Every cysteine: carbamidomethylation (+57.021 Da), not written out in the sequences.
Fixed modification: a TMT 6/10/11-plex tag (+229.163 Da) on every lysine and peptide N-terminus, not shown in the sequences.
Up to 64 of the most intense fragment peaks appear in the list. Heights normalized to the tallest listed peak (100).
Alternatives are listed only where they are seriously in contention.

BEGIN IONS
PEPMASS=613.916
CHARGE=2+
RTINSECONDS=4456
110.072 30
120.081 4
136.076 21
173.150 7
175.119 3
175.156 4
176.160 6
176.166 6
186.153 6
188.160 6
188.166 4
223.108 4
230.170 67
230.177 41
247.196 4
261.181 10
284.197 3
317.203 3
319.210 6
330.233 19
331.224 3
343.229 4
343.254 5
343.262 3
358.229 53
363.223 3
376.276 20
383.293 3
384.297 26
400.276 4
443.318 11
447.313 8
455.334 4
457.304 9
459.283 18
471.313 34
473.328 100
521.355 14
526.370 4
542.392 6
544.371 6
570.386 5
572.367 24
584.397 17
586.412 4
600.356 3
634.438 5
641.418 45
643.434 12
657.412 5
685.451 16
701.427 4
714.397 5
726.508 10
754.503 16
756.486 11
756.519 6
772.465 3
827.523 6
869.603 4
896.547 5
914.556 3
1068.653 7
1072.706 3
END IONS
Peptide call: QIIGIPK, high
Modifications: only the fixed ones
Calculated monoisotopic mass: 1225.8164 Da
Cleavages seen: 6 of 6
Protein: Huntingtin (HTT, P42858)
Organism: Homo sapiens
Observed mass: 1225.817 Da
Residues the ladder does not order: none
Fragment matches:
ion	m/z
cleaved tag	230.170
int. IIG	284.197
a1+	330.233
b1+	358.229
y1+	376.276
a2+	443.318
b2+	471.313
y2+	473.328
b3+	584.397
y3+	586.412
b4+	641.418
y4+	643.434
a5+	726.508
b5+	754.503
y5+	756.519
y6+	869.603

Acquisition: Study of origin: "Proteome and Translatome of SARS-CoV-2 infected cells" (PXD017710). In terms of species, the sample is from Homo sapiens. The sample: run type: fraction series; material: cells; fraction: 7. enzyme=trypsin. The instrument in this experiment was Q Exactive HF; ions were fragmented by HCD.